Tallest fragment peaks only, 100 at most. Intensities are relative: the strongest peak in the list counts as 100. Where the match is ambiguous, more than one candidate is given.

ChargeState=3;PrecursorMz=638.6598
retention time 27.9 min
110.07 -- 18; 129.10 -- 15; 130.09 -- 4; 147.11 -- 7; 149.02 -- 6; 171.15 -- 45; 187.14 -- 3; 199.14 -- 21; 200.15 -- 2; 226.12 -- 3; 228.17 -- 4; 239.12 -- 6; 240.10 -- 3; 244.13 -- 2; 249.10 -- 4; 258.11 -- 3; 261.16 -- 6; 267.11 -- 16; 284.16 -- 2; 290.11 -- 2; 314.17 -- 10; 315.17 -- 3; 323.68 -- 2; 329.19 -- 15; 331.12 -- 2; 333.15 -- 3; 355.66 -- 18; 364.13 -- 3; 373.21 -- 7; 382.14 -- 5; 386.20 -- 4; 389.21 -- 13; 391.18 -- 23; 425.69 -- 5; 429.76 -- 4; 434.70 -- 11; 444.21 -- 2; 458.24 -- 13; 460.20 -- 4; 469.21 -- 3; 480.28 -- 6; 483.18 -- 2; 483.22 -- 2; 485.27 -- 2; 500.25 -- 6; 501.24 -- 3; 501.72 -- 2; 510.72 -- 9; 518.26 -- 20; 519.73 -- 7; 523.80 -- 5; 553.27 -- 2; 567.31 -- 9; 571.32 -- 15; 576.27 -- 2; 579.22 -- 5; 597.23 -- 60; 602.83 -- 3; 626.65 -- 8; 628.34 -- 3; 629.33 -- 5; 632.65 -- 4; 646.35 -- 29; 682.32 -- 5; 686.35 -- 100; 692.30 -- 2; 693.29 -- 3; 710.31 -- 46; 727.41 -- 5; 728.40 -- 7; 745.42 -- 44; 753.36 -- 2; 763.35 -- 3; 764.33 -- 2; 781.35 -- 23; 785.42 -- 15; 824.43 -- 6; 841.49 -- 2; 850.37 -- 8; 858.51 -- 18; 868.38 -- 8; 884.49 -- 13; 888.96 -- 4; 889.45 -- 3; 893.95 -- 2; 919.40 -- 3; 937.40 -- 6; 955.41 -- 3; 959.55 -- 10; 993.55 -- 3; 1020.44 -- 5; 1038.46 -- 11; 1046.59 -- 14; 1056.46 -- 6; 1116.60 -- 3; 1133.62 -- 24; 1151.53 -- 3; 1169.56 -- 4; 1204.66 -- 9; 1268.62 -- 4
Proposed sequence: HEDTNLASSTIVKEGANK
How sure: 99%
Runners-up: none in contention
Elemental formula: C79H132N24O31
Monoisotopic mass: 1912.9490 Da
Matched intensity: 66%
Fragment ions:
y1 147.11
y2 261.16
y4 389.21
y5 518.26
y6 646.35
y6^2 323.68
y7 745.42
y7^2 373.21
y8 858.51
y8^2 429.76
y9 959.55
y9^2 480.28
y10 1046.59
y10^2 523.80
y11 1133.62
y11^2 567.31
y12 1204.66
y12^2 602.83
y16^2 824.43
y17^2 888.96
b2 267.11
b3 382.14
b4 483.18
b5 597.23
b6 710.31
b6^2 355.66
b7 781.35
b7^2 391.18
b8 868.38
b8^2 434.70
b9 955.41
b10 1056.46
b12 1268.62
y1-H2O 129.10
y1-NH3 130.09
y2-NH3 244.13
y3-NH3 315.17
y5-H2O 500.25
y5-NH3 501.24
y6-H2O 628.34
y6-NH3 629.33
y7-H2O 727.41
y7-NH3 728.40
y11-NH3 1116.60
b2-H2O 249.10
b3-H2O 364.13
b5-H2O 579.22
b5-H2O^2 290.11
b6-H2O 692.30
b7-NH3 764.33
b8-H2O 850.37
b8-H2O^2 425.69
b9-H2O 937.40
b9-H2O^2 469.21
b10-H2O 1038.46
b10-H2O^2 519.73
b11-H2O 1151.53
b11-H2O^2 576.27
a2 239.12
a6 682.32
a7 753.36
precursor-H2O^3 632.65
int(VK) 228.17
int(EGA-H2O) 240.10
int(EGA) 258.11
int(DTN) 331.12
int(NLAS) 386.20
int(DTNL) 444.21
immonium H 110.07

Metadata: The analysed material came from Homo sapiens. Proteins were proteolysed with trypsin. The method of fragmentation was HCD.